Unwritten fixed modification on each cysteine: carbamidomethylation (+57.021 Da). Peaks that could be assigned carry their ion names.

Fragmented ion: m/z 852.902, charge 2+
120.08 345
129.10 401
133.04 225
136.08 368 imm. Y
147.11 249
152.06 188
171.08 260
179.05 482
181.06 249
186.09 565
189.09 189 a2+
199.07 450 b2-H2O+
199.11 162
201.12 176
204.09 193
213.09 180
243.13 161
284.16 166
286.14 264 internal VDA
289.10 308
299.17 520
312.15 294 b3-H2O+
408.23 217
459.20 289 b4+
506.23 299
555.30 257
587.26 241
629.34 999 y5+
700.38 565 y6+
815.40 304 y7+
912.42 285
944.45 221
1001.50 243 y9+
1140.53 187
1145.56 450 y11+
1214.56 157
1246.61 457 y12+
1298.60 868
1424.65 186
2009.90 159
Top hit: ESLETGSSVDAPPRPY
P(correct): 90%
Alternative assignments: none found
Modified residues: none
Explained intensity: 38%
Backbone bonds with an ion: 6 of 15
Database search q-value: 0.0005
Source protein: Extended synaptotagmin-1 (Esyt1, Q3U7R1)
Protein positions: 607-622
Taxon: Mus musculus
Peptide ends: one end was not made by the enzyme

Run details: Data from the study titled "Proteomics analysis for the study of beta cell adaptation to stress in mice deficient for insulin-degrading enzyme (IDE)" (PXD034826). The sample under study is from Mus musculus. The study asks how deficiency of insulin-degrading enzyme (IDE) affects protein homeostasis and the unfolded protein response in pancreatic beta cells. Islets from three IDE knockout and three wild-type non-obese diabetic (NOD) mice were compared by label-free proteomics, each sample injected three times. Recorded for this sample: strain: NOD; material: pancreatic islets. The protein sample was treated with trypsin for digestion. MS used: timsTOF. Peaks come from MaxQuant's processed lists, in which most multiply charged fragments are given as 1+.